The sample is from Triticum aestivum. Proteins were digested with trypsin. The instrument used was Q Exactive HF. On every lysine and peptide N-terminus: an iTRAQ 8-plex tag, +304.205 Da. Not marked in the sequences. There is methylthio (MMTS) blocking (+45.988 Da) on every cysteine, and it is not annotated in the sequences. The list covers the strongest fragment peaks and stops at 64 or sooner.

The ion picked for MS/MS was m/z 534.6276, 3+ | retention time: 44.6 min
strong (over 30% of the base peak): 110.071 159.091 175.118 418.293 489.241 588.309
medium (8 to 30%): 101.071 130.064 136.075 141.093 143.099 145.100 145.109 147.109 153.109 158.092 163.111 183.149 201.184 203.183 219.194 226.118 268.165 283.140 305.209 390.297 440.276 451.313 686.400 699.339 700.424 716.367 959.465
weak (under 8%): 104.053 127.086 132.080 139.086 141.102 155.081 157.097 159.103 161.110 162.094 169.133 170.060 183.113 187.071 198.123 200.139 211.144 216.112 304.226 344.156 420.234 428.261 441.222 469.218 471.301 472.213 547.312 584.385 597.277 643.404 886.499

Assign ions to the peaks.
- y(1), 175.118
- y(5), 489.241
- y(6), 588.309
- y(7), 716.367
- y(9), 959.465
- b(1), 418.293
- b(3), 643.404
- b(4), 700.424
- b(5), 886.499
- y(1)-NH3, 158.092
- y(3)-NH3, 344.156
- y(5)-NH3, 472.213
- y(7)-NH3, 699.339
- a(1), 390.297
- internal VG, 157.097
- internal GE, 187.071
- internal PQ-CO, 198.123
- internal PQ, 226.118
- internal PQG, 283.140
- internal PQGW, 469.218
- internal PQGWQ, 597.277
- imm Q, 101.071
- imm W, 159.091
- intact tag, 305.209

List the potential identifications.
IPQGWQVGAGER - 99%